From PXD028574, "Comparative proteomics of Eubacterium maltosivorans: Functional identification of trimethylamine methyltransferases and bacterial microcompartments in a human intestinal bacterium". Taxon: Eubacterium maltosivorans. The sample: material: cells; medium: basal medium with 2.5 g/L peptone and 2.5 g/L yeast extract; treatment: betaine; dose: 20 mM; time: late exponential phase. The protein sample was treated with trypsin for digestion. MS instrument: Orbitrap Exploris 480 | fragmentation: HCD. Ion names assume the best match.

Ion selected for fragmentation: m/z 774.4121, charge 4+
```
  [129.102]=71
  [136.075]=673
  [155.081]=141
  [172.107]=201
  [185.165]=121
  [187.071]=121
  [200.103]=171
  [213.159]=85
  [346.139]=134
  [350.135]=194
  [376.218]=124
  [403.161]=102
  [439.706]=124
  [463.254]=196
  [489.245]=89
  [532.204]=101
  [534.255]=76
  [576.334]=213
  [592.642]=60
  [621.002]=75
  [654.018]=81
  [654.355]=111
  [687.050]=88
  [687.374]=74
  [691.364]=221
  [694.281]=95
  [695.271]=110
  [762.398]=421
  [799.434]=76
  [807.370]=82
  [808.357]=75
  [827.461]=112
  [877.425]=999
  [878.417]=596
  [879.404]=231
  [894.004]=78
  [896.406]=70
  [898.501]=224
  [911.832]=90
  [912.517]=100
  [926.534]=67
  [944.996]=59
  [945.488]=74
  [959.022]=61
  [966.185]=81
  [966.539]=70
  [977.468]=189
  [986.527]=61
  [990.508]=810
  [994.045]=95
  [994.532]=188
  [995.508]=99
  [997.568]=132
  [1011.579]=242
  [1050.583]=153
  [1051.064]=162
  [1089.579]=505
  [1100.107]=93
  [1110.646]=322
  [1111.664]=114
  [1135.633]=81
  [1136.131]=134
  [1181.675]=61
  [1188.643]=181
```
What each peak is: {"y(9)": 877.425, "y(10)": 990.508, "immonium Y": 136.075, "y(11)": 1089.579, "y(8)": 762.398, "y(7)": 691.364, "y(6)": 576.334, "a(2)": 172.107, "y(5)": 463.254, "internal-YGE": 350.135, "b(9)-18": 977.468, "b(18)-18^2+": 994.532, "y(12)": 1188.643, "b(2)": 200.103, "y(20)^2+": 1050.583, "b(3)-17": 346.139, "y(22)^2+ iso1": 1136.131, "y(4)": 376.218, "internal-VL-28": 185.165, "internal-GE": 187.071, "b(6)-17": 695.271, "b(4)-17": 403.161, "b(5)-17": 532.204, "y(19)^2+": 994.045, "b(6)-18": 694.281, "y(21)^2+": 1100.107, "internal-VL": 213.159, "b(7)-18": 807.370, "y(22)^2+": 1135.633, "y(17)^2+": 894.004, "b(7)-17": 808.357, "b(17)-17^2+": 945.488, "y(1)-18": 129.102, "b(8)": 896.406, "b(17)-18^2+": 944.996}
Proposed sequence: QAYGEYLAVLAEKNKDIVVLDADLSGATK - 99%
Modifications: none | Error: -1.3 ppm | Bonds covered: 15 of 28 | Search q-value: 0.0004 | From protein: Transketolase (CPZ25_010840, A0A4P9CAR2)